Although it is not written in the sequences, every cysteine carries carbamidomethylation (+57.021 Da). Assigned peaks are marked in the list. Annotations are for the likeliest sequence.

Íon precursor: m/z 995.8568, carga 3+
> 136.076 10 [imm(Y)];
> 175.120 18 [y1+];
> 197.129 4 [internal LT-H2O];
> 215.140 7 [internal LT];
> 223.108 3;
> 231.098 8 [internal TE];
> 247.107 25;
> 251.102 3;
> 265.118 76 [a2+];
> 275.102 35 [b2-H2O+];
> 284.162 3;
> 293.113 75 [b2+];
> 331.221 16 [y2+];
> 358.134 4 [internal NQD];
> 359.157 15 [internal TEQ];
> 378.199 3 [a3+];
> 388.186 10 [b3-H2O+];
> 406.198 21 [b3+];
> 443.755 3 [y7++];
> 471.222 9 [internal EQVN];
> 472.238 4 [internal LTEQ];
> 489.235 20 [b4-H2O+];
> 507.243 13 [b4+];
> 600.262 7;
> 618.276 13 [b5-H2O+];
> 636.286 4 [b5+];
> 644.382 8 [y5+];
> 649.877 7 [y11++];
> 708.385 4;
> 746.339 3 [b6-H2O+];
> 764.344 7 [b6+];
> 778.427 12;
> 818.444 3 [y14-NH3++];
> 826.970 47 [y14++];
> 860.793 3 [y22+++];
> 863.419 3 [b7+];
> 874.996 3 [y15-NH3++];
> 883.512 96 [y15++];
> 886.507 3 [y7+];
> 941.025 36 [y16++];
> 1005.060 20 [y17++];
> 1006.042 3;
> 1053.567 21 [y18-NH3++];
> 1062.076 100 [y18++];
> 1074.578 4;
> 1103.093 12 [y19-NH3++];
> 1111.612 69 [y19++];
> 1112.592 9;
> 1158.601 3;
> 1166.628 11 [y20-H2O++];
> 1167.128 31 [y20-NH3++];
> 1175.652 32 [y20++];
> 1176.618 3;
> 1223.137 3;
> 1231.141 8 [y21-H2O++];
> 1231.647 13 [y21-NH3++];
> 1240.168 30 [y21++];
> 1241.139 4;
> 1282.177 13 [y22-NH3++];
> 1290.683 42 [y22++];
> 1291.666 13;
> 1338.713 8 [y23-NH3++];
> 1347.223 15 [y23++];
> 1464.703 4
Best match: [Acetyl]-SYLTEQVNQDLPKEVLAELEALERR (90%)
Mods: acetylation on the N-terminus; Molecular formula: C130H213N35O45; Monoisotopic mass: 2984.5455 Da; Error: +1.0 ppm; Matched intensity: 91%; Bond coverage: 15 of 24; Neutral mass: 2984.549 Da

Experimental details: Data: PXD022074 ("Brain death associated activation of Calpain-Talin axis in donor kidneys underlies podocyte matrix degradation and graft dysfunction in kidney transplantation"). Species: Homo sapiens. Experimental condition: run type: fraction series; material: kidney cortex biopsy, pooled; fraction: gel slice 11. Proteolytic enzyme: trypsin. The peptides were measured on Q Exactive HF.